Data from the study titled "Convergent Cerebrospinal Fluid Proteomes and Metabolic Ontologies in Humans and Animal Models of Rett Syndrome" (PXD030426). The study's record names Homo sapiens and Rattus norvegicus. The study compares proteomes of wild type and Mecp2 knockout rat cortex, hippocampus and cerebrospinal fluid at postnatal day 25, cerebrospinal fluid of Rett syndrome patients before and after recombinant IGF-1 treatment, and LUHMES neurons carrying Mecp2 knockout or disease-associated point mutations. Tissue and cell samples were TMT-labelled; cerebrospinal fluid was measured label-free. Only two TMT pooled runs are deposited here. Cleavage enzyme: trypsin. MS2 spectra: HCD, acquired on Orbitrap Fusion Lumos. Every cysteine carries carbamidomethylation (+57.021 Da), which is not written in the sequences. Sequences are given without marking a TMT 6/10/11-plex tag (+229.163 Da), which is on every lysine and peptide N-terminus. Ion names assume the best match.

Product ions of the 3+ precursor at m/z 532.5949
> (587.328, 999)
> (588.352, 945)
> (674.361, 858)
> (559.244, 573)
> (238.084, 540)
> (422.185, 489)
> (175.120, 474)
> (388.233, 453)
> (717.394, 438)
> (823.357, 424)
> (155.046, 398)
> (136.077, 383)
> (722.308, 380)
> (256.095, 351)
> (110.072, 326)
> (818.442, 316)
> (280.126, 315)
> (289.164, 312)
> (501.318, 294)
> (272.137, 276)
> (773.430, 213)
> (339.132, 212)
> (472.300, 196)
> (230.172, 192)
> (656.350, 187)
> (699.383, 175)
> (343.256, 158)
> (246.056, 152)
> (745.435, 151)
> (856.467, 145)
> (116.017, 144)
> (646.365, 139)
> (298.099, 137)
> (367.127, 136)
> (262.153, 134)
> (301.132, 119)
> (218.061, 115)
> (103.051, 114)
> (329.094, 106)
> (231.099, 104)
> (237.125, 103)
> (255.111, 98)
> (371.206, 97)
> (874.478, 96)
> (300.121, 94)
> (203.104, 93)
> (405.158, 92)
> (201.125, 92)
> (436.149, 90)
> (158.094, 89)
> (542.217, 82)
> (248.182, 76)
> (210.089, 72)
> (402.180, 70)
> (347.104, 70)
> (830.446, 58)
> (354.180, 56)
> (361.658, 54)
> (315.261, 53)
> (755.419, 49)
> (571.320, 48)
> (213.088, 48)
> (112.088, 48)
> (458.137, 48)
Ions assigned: immonium H 110.072; immonium R-17 112.088; immonium Y 136.077; y1-17 158.094; y1 175.120; int VT 201.125; cleaved tag 230.172; y2 262.153; y4^2 280.126; int HC 298.099; int YH 301.132; a1 315.261; b1 343.256; y5^2 361.658; int TYH 402.180; y3-17 405.158; y3 422.185; b2 472.300; y4-17 542.217; y4 559.244; b3 587.328; a4 646.365; b4-18 656.350; b4 674.361; y5 722.308; a5 745.435; b5-18 755.419; b5 773.430; y6 823.357; b6-18 856.467; b6 874.478
Candidates, best first:
  LEDSVTYHCSR - high
Mods: only the fixed ones
Molecular formula: C64[13C]4H107N18[15N]O23S
Theoretical neutral mass: 1594.7612 Da
Mass error: +1.0 ppm
Share of listed intensity explained: 54%
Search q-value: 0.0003
Protein's organism: Homo sapiens
Neutral mass: 1594.763 Da